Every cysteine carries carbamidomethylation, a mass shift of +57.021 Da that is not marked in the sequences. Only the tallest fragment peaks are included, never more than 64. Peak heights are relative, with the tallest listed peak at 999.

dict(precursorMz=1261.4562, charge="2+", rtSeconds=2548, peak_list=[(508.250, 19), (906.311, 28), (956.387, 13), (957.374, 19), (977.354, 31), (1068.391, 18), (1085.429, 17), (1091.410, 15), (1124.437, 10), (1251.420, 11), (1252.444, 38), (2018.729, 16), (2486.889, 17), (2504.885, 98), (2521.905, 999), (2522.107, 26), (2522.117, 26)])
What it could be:
* DCLDGTDEANCADESCNSGEFR (0.90)
PTMs: only the fixed ones
Precursor mass error: -3.4 ppm
Bond coverage: 7 of 21
Observed mass: 2520.898 Da
Annotated peaks: y4 508.250; b8 906.311; y8 956.387; b9 977.354; y9-NH3 1068.391; y9 1085.429; b11 1251.420; p-H2O 2+ 1252.444; y18 2018.729; p 2521.905

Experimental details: Enzymatic digestion was performed using trypsin. MS instrument: timsTOF Pro.